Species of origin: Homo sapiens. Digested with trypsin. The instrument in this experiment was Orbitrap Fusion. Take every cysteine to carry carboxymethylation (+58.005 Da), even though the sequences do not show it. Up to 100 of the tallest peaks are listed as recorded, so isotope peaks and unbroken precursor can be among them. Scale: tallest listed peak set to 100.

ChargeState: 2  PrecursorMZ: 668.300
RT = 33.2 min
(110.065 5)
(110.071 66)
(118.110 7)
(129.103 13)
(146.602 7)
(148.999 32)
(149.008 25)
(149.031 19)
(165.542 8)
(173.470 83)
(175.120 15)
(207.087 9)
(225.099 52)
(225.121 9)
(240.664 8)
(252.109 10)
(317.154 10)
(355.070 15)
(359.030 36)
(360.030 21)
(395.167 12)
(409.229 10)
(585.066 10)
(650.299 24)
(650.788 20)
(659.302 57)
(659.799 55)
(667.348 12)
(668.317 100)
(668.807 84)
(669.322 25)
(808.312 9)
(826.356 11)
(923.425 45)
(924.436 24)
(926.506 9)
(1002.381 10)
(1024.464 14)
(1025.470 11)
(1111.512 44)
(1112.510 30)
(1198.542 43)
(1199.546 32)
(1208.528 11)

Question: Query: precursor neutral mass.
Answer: The expression (m/z − 1.00728) × 2 evaluates to 1334.585 Da.

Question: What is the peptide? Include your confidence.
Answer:
- HSSTPNSSEFSR	firm, 99%

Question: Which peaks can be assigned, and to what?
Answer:
immonium H	110.071
y1	175.120
b2-H2O	207.087
b2	225.099
b4-H2O	395.167
precursor-H2O++	659.302
precursor-H2O++ isotope	659.799
y7	826.356
y8	923.425
y8 isotope	924.436
y9	1024.464
y9 isotope	1025.470
y10	1111.512
y10 isotope	1112.510
y11	1198.542
y11 isotope	1199.546